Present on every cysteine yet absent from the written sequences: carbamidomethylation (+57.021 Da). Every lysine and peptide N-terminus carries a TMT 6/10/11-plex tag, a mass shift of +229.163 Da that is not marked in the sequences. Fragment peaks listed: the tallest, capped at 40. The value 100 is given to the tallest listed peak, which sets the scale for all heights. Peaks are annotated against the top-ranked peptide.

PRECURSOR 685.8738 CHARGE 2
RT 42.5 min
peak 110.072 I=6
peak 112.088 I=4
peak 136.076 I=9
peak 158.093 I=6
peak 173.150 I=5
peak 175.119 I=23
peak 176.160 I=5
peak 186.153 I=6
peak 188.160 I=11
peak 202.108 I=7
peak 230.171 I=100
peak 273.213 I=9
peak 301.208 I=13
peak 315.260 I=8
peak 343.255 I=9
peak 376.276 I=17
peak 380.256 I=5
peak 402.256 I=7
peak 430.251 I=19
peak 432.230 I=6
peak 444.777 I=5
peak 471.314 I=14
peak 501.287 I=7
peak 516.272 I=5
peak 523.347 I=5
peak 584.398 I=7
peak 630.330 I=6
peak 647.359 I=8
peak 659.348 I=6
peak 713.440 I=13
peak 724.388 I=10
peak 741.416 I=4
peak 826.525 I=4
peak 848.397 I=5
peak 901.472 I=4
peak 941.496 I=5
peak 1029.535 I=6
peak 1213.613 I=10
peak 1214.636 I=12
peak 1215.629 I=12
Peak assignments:
tag ion: 230.171
a1: 273.213
b1: 301.208
y1: 376.276
a2: 402.256
b2: 430.251
b3: 501.287
y2: 523.347
b4: 630.330
y3-NH3: 724.388
y3: 741.416
b5: 848.397
y5: 941.496
Candidate peptides:
* AEAEW[Dioxidation]FK (90%)
Calculated mass: 1369.7284 Da
Intensity explained: 49%
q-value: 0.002
From protein: Titin (Ttn, A2ASS6)
Observed mass: 1369.733 Da
Order not fixed by the main ion series: none

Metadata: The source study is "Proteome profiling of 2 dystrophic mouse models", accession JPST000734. The sample originates from Mus musculus. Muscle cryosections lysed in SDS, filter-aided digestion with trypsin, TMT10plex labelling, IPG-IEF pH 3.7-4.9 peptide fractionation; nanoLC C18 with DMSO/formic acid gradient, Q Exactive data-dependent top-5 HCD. The sample: strain: C57BL/6 background; material: tibialis anterior muscle; health: mixed: healthy and Duchenne muscular dystrophy models; time: 16 weeks of age; multiplexed genotypes: wild type, mdx, mdx52 (3 mice each); fraction: IEF fraction 54. The proteins were cleaved with trypsin. The mass spectrometer used was Q Exactive, with HCD as the fragmentation method.